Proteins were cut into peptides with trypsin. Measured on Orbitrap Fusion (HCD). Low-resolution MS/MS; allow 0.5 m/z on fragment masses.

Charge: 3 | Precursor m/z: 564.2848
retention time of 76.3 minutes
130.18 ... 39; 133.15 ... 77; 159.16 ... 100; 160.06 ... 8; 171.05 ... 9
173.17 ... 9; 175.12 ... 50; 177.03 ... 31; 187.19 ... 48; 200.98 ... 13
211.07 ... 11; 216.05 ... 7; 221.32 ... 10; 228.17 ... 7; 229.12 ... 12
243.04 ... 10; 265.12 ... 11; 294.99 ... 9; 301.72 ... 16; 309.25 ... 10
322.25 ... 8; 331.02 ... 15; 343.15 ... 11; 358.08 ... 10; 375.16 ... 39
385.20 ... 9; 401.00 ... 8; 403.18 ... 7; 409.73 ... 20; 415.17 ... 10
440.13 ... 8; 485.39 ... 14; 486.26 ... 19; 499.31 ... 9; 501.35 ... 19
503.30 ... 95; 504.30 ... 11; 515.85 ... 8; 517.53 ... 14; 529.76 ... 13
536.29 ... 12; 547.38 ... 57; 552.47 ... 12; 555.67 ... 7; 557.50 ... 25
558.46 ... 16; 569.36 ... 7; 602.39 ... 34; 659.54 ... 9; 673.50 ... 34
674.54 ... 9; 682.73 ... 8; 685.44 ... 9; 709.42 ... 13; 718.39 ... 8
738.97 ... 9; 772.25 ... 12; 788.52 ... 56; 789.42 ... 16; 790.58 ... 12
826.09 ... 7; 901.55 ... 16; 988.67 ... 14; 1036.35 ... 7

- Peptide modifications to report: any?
  None.

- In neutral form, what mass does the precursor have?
  By the relation M = (m/z − 1.00728) × 3, M is 1689.833 Da.

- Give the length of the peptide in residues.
  The peptide has 15 residues.

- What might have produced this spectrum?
  SVDTNWSLDAVQSLR 99%

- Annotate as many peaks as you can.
  159.16 immonium W, 175.12 y1, 187.19 b2, 301.72 y5²⁺, 375.16 y3, 385.20 b4-H2O, 403.18 b4, 485.39 y4-H2O, 499.31 b5-H2O, 503.30 y4, 504.30 y4 13C, 536.29 b10-H2O²⁺, 602.39 y5, 673.50 y6, 674.54 y6 13C, 788.52 y7, 789.42 y7 13C, 901.55 y8, 988.67 y9